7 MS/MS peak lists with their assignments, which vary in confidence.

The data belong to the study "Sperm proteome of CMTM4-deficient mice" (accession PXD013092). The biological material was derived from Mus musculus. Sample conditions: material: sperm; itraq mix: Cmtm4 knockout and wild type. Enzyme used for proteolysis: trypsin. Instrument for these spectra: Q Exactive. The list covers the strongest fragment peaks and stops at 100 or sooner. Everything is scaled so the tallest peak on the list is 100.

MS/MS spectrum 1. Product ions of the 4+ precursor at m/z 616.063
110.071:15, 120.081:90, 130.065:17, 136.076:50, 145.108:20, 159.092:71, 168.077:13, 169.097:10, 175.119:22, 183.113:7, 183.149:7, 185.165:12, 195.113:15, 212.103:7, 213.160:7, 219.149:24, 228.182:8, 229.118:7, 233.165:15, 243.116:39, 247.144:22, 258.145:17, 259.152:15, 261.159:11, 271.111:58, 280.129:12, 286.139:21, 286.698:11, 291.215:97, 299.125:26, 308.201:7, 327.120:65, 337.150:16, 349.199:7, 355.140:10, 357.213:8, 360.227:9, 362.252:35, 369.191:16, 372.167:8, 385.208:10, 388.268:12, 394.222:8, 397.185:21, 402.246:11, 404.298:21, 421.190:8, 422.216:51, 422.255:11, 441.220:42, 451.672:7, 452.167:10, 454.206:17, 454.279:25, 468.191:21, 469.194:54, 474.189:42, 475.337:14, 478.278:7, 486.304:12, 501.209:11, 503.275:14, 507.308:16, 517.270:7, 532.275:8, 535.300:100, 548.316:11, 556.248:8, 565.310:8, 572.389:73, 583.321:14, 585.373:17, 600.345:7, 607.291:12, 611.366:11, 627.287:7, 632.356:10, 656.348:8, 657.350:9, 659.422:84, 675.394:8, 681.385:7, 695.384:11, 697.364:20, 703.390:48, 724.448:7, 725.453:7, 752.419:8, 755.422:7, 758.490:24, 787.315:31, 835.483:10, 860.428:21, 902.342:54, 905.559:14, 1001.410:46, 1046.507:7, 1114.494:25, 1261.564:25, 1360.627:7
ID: (+144.10)-NYLPAIN(+0.98)GIVFLVDC(+57.02)ADHER
Confidence: 90%
Bond coverage: 15 of 19 | Neutral mass: 2460.223 Da
Explained peaks: 175.12 (y1) | 441.22 (y3) | 556.25 (y4) | 627.29 (y5) | 787.32 (y6) | 902.34 (y7) | 451.67 (y7^2) | 1001.41 (y8) | 501.21 (y8^2) | 1114.49 (y9) | 372.17 (y9^3) | 1261.56 (y10) | 421.19 (y10^3) | 1360.63 (y11) | 259.15 (b1) | 422.22 (b2) | 535.30 (b3) | 632.36 (b4) | 703.39 (b5) | 394.22 (a2) | 507.31 (a3) | 675.39 (a5) | 286.14 (internal-IN(+0.98)G) | 360.23 (internal-IVF) | 385.21 (internal-N(+0.98)GIV) | 110.07 (Imm-H) | 120.08 (Imm-F) | 136.08 (Imm-Y) | 145.11 (whole tag)

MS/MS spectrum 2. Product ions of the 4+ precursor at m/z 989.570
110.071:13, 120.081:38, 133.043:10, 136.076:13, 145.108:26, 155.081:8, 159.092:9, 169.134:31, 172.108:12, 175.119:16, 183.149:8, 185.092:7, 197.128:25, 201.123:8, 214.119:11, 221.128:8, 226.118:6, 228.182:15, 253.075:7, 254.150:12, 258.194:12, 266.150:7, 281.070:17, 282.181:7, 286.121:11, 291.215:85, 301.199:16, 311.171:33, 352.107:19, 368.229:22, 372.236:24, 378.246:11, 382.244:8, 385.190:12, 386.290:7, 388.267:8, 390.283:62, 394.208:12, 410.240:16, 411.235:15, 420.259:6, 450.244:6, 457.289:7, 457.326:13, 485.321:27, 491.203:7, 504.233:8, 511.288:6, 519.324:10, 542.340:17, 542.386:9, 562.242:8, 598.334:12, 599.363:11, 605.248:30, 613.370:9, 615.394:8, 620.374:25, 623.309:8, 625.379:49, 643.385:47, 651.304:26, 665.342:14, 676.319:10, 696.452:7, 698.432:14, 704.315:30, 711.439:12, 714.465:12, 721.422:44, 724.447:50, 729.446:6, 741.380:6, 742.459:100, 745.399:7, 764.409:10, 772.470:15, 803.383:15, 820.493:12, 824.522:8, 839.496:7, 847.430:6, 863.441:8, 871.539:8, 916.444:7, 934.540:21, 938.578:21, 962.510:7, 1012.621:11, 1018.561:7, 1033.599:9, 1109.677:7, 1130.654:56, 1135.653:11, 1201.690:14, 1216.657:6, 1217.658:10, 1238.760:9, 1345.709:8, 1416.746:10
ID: (+144.10)-IGGIGTVPVGRVETGVLK(+144.10)PGMVVTFAPVNVTTEVK(+144.10) selected as M+1
Confidence: 99%
Bond coverage: 17 of 34 | Neutral mass: 3954.251 Da (M+1 peak)
Explained peaks: 291.22 (y1) | 390.28 (y2) | 519.32 (y3) | 620.37 (y4) | 721.42 (y5) | 820.49 (y6) | 934.54 (y7) | 1033.60 (y8) | 1130.65 (y9) | 1201.69 (y10) | 258.19 (b1) | 372.24 (b3) | 485.32 (b4) | 542.34 (b5) | 643.39 (b6) | 742.46 (b7) | 938.58 (b9) | 625.38 (b6-18) | 724.45 (b7-18) | 457.33 (a4) | 615.39 (a6) | 714.47 (a7) | 155.08 (internal-PG) | 169.13 (internal-VP-28) | 197.13 (internal-VP) | 201.12 (internal-TV) | 214.12 (internal-VN) | 254.15 (internal-PVG) | 286.12 (internal-PGM) | 311.17 (internal-PVN) | 385.19 (internal-PGMV) | 386.29 (internal-LK(+144.10)) | 410.24 (internal-PVNV) | 511.29 (internal-PVNVT) | 120.08 (Imm-F) | 145.11 (whole tag)

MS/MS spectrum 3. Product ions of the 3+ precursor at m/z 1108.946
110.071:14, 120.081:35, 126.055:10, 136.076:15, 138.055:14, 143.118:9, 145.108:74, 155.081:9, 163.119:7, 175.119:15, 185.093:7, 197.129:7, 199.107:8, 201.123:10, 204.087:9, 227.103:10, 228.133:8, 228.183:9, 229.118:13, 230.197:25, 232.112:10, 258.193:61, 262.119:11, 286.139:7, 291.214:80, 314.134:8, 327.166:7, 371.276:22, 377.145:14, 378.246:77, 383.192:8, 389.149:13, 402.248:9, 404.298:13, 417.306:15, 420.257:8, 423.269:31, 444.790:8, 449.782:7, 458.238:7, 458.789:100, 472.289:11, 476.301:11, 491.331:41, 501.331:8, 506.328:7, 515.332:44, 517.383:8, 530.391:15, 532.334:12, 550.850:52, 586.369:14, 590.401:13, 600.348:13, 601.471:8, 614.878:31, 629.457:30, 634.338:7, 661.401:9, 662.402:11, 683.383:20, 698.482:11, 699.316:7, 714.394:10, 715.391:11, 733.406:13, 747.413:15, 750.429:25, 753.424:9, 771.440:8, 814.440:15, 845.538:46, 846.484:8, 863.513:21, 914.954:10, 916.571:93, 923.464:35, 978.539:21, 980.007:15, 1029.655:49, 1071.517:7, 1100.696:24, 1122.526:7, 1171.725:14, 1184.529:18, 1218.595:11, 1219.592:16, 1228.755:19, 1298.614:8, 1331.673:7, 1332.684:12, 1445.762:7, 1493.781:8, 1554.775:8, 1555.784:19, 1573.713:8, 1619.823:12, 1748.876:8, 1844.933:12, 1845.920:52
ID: (+144.10)-K(+144.10)LVSEAIAAGIFNDLGSGSNIDLC(+57.02)VISK(+144.10) selected as M+1
Confidence: 95%
Next best: (+144.10)-K(+144.10)LVSEAIAAGIFN(+0.98)DLGSGSNIDLC(+57.02)VISK(+144.10) (prob. 5%)
Deamidation and a 13C precursor both add about 1 Da.
Bond coverage: 17 of 27 | Neutral mass: 3323.816 Da (M+1 peak)
Explained peaks (first sequence): 291.21 (y1) | 378.25 (y2) | 491.33 (y3) | 590.40 (y4) | 750.43 (y5) | 863.51 (y6) | 978.54 (y7) | 1493.78 (y13) | 417.31 (b1) | 530.39 (b2) | 629.46 (b3) | 845.54 (b5) | 423.27 (b5^2) | 916.57 (b6) | 458.79 (b6^2) | 1029.66 (b7) | 515.33 (b7^2) | 1100.70 (b8) | 550.85 (b8^2) | 1171.73 (b9) | 586.37 (b9^2) | 1228.76 (b10) | 614.88 (b10^2) | 733.41 (y5-17) | 846.48 (y6-17) | 1332.68 (y11-17) | 1445.76 (y27-17^2) | 698.48 (b4-18) | 449.78 (b6-18^2) | 506.33 (b7-18^2) | 601.47 (a3) | 201.12 (internal-IS) | 228.13 (internal-NI) | 229.12 (internal-DL) | 262.12 (internal-FN) | 286.14 (internal-DLG) | 377.15 (internal-FND) | 389.15 (internal-DLC(+57.02)) | 120.08 (Imm-F) | 145.11 (whole tag)

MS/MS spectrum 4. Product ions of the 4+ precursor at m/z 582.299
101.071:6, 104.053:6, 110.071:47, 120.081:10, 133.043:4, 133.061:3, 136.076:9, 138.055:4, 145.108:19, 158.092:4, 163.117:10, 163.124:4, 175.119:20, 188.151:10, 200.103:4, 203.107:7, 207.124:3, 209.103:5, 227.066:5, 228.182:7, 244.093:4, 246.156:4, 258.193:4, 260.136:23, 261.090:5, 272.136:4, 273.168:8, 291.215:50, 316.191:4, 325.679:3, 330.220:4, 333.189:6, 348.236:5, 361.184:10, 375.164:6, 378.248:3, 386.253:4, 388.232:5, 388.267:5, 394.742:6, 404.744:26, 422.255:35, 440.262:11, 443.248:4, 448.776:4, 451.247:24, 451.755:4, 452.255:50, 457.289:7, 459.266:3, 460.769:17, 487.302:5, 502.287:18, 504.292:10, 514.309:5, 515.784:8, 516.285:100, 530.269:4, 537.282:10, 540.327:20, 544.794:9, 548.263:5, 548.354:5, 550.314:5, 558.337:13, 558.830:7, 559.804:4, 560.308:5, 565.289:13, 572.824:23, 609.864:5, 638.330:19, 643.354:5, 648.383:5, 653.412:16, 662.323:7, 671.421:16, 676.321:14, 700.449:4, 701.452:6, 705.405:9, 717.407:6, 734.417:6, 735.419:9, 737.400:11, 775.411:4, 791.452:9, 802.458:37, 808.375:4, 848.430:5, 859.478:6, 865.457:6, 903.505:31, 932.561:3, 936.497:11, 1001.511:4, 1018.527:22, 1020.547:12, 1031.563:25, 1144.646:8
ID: (+144.10)-K(+144.10)LEEDQIIMEDQNC(+57.02)K(+144.10) selected as M+1
Confidence: 98%
Bond coverage: 9 of 14 | Neutral mass: 2325.167 Da (M+1 peak)
Explained peaks: 291.22 (y1) | 451.25 (y2) | 565.29 (y3) | 808.38 (y5) | 330.22 (b3^2) | 394.74 (b4^2) | 903.51 (b5) | 452.26 (b5^2) | 1031.56 (b6) | 516.29 (b6^2) | 1144.65 (b7) | 572.82 (b7^2) | 548.26 (y3-17) | 676.32 (y4-17) | 443.25 (b5-18^2) | 101.07 (Imm-Q) | 104.05 (Imm-M) | 133.04 (Imm-C(cam)) | 145.11 (whole tag)

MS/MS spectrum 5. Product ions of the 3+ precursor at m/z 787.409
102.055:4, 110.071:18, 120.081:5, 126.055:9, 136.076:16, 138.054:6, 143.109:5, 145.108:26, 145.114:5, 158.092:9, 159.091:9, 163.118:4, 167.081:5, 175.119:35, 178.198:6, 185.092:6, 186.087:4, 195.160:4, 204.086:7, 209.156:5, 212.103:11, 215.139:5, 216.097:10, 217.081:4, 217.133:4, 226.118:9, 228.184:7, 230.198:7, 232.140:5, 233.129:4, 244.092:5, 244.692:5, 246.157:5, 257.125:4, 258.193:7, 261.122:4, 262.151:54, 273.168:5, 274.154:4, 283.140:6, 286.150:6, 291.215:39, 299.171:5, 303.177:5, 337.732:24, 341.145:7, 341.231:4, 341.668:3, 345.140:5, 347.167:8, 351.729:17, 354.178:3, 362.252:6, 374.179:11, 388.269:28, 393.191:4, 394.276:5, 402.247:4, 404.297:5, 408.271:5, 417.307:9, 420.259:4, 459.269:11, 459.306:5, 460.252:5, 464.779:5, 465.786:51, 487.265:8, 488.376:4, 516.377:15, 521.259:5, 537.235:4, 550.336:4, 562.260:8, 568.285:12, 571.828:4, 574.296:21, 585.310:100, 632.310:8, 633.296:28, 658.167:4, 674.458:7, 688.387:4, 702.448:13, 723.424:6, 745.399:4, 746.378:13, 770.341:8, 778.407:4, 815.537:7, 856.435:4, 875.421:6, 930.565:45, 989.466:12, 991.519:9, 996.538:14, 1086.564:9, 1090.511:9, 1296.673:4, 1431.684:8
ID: (+144.10)-K(+144.10)VWLDPNETNEIANAN(+0.98)SR
Confidence: 90%
Next best: (+144.10)-K(+144.10)VWLDPNETNEIAN(+0.98)ANSR (prob. 5%)
These differ only in where the modification sits.
Bond coverage: 13 of 17 | Neutral mass: 2359.205 Da
Explained peaks (first sequence): 175.12 (y1) | 262.15 (y2) | 562.26 (y5) | 633.30 (y6) | 746.38 (y7) | 875.42 (y8) | 989.47 (y9) | 1090.51 (y10) | 417.31 (b1) | 209.16 (b1^2) | 516.38 (b2) | 702.45 (b3) | 351.73 (b3^2) | 815.54 (b4) | 408.27 (b4^2) | 930.57 (b5) | 465.79 (b5^2) | 158.09 (y1-17) | 216.10 (y4-17^2) | 488.38 (a2) | 674.46 (a3) | 257.13 (internal-ANA) | 299.17 (internal-IAN) | 341.15 (internal-PNE) | 345.14 (internal-NET) | 102.06 (Imm-E) | 159.09 (Imm-W) | 145.11 (whole tag)

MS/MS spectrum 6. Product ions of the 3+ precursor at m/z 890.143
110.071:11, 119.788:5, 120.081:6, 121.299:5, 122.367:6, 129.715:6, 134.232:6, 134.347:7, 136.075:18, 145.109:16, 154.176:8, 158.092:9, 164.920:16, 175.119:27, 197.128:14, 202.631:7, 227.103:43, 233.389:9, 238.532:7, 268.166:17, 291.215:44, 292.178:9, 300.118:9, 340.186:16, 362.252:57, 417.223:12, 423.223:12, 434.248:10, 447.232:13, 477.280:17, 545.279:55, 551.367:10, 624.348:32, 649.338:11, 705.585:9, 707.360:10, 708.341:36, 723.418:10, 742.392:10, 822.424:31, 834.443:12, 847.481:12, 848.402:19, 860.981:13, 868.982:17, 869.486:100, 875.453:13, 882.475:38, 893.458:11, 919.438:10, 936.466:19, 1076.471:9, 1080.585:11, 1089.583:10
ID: (+144.10)-GSQQ(+0.98)YRALTVPELTQQVFDAK(+144.10)
Confidence: 55%
Next best: (+144.10)-GSQQYRALTVPELTQQVFDAK(+144.10) selected as M+1 (prob. 25%); (+144.10)-GSQQYRALTVPELTQ(+0.98)QVFDAK(+144.10) (prob. 5%)
Deamidation and a 13C precursor both add about 1 Da.
Neutral mass: 2667.407 Da
Explained peaks (first sequence): 291.22 (y1) | 362.25 (y2) | 477.28 (y3) | 624.35 (y4) | 723.42 (y5) | 1080.59 (y8) | 417.22 (b3) | 936.47 (b7) | 834.44 (y6-17) | 848.40 (b6-17) | 919.44 (b7-17) | 340.19 (internal-PEL) | 120.08 (Imm-F) | 136.08 (Imm-Y) | 145.11 (whole tag)

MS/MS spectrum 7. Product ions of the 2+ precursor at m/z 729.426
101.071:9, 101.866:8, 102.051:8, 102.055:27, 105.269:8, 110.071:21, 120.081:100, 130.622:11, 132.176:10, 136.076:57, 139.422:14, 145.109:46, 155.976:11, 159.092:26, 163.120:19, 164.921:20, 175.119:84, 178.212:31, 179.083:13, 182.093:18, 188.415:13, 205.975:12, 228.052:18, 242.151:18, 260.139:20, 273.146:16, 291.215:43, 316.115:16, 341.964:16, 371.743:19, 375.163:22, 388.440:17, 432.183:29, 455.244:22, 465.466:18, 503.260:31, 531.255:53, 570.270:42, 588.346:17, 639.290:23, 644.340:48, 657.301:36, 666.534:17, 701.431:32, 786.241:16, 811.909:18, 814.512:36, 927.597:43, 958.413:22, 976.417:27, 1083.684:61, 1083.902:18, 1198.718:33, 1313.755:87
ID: (+144.10)-N(+0.98)DGVLLLQALTR
Confidence: 99%
Bond coverage: 8 of 11 | Neutral mass: 1456.837 Da
Explained peaks: 175.12 (y1) | 588.35 (y5) | 701.43 (y6) | 814.51 (y7) | 927.60 (y8) | 1083.68 (y10) | 1198.72 (y11) | 260.14 (b1) | 375.16 (b2) | 432.18 (b3) | 531.26 (b4) | 644.34 (b5) | 503.26 (a4) | 101.07 (Imm-Q) | 145.11 (whole tag)